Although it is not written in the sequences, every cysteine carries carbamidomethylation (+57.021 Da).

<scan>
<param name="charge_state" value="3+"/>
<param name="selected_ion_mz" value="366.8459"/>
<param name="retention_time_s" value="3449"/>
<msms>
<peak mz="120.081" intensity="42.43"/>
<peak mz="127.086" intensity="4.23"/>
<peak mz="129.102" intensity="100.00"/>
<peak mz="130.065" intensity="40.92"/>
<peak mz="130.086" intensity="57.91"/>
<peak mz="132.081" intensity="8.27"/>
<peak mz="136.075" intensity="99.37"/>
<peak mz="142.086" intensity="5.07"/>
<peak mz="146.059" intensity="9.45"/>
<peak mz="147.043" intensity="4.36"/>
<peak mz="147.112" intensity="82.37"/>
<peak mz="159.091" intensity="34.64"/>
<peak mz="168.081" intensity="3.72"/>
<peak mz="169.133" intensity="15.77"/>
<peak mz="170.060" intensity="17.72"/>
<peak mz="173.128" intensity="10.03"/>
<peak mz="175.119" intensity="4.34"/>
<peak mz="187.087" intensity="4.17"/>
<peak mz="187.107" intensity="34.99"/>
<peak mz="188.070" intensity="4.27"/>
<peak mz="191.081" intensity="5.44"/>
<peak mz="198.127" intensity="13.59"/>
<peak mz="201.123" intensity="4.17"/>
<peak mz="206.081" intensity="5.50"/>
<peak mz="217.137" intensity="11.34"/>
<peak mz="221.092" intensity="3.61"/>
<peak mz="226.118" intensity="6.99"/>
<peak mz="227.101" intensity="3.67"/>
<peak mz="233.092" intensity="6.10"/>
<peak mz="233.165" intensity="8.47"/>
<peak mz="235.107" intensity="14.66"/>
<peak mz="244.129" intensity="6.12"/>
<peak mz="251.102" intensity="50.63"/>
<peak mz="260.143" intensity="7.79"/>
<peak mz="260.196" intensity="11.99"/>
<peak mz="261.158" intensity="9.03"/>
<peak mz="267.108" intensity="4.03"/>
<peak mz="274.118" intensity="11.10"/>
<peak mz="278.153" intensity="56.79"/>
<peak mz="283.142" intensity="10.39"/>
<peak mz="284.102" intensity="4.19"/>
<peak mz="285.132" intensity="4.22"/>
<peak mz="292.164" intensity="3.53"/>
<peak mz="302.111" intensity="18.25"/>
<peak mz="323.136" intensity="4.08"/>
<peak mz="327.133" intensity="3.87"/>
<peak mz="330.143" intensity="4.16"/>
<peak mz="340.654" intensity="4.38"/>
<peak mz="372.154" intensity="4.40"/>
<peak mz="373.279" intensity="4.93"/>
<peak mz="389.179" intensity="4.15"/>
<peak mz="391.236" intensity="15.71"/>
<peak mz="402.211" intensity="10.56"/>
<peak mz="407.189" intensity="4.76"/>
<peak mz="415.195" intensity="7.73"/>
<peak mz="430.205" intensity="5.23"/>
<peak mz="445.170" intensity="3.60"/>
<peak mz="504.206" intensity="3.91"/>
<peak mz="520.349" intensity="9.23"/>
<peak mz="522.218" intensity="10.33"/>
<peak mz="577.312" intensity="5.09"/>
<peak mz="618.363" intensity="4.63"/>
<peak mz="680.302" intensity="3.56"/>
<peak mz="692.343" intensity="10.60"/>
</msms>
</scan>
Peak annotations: 129.102 is y1-H2O | 130.086 is y1-NH3 | 136.075 is immonium Y | 147.112 is y1 | 159.091 is immonium W | 244.129 is internal KD | 251.102 is a2 | 260.143 is y2-H2O | 274.118 is internal DW-CO | 278.153 is y2 | 292.164 is internal YK | 302.111 is internal DW | 389.179 is b3-H2O | 391.236 is y3 | 402.211 is y6-NH3²⁺ | 407.189 is b3 | 415.195 is internal DWL | 430.205 is internal KDW | 504.206 is b4-H2O | 522.218 is b4 | 577.312 is y4 | 692.343 is y5
Peptide: DYKDWLMK
Reliability: near certain, 98%
Calculated mass: 1097.5216 Da
Explained intensity: 61%
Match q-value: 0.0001
Precursor neutral mass: 1097.516 Da

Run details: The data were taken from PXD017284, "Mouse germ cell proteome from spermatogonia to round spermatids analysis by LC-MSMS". Sample from Mus musculus. Sample conditions: material: male germ cells; fraction: fraction 3. Protein digestion was performed with trypsin. Run on Q Exactive HF, fragmented with HCD.